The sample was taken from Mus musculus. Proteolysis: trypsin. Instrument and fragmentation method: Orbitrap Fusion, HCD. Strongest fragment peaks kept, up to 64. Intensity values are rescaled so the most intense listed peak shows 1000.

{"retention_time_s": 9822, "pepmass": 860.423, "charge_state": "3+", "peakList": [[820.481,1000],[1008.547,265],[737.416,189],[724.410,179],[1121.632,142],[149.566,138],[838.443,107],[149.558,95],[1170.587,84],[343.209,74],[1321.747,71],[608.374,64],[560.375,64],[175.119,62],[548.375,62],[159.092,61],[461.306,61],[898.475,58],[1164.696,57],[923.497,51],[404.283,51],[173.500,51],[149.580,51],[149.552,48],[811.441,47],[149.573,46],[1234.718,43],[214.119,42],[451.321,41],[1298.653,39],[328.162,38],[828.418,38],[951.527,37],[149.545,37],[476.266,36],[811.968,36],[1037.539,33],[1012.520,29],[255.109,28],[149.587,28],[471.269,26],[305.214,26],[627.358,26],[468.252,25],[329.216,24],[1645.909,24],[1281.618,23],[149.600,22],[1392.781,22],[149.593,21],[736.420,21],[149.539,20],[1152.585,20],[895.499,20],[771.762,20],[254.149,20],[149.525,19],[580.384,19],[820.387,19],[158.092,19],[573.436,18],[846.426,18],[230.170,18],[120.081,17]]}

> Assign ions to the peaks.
{"175.12": "y1", "343.21": "y3", "471.27": "y4", "627.36": "y6", "724.41": "y7", "811.44": "y8", "898.48": "y9", "1012.52": "y10", "1170.59": "y12", "1298.65": "y14", "404.28": "b1", "461.31": "b2", "608.37": "b3", "737.42": "b4", "923.50": "b5", "1037.54": "b6", "1281.62": "b8", "158.09": "y1-NH3", "1152.59": "y12-H2O", "580.38": "a3", "895.50": "a5", "254.15": "internal PGV", "120.08": "imm(F)", "159.09": "imm(W)", "305.21": "whole tag"}

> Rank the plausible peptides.
(tmtpro)-VGFEWNEDGAGTNSSPGVQPAR
Chance of being right: 99%

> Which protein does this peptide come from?
Pigment epithelium-derived factor (SERPINF1, Q95121, Bos taurus), residues 358 to 379.

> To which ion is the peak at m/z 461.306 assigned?
m/z 461.306 is identified as b2, representing the first 2 residues (VG), charge 1+.

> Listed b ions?
b1, b2, b3, b4, b5, b6 and b8.